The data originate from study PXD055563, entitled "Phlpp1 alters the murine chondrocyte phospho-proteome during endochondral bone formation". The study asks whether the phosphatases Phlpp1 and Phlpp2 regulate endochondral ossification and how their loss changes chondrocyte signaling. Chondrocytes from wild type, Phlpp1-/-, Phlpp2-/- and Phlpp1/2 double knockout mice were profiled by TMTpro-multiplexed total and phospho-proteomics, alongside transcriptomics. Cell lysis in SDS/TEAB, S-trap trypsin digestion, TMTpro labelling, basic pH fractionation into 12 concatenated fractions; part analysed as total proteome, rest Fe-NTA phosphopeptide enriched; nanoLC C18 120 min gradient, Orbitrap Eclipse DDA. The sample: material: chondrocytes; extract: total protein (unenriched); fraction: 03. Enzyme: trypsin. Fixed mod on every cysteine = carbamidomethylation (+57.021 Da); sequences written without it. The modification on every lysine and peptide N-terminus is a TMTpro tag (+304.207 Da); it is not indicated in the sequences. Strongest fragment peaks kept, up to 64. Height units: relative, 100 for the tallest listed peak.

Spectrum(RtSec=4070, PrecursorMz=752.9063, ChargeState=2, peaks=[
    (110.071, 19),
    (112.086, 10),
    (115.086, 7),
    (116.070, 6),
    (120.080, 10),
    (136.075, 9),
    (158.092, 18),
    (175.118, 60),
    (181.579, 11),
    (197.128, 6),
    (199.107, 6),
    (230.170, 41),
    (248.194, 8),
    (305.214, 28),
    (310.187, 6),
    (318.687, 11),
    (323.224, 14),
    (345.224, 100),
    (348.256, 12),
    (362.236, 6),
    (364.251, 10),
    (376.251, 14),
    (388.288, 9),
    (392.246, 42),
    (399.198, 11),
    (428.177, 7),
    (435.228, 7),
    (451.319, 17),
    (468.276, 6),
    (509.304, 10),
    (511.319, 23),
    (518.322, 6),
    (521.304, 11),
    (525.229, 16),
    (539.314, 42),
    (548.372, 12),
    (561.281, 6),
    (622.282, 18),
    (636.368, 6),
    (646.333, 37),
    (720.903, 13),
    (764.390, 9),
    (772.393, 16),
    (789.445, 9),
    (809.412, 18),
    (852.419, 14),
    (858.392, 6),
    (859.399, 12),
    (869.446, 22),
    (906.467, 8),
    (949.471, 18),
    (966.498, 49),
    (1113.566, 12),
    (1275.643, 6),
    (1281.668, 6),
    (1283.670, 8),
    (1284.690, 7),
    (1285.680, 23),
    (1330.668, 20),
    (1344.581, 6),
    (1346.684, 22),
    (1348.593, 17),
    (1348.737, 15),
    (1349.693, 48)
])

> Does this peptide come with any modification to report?
No reportable modification.

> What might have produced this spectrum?
SFPPPGSADGLR
Chance of being right: 99%

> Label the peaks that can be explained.
112.086 imm R-NH3, 120.080 imm F, 158.092 y1-NH3+, 175.118 y1+, 305.214 intact tag, 345.224 y3+, 364.251 a1+, 392.246 b1+, 428.177 internal-PGSAD, 435.228 y9++, 511.319 a2+, 521.304 b2-H2O+, 525.229 internal-PPGSAD, 539.314 b2+, 636.368 b3+, 772.393 y8+, 852.419 y9-NH3+, 869.446 y9+, 949.471 y10-NH3+, 966.498 y10+, 1113.566 y11+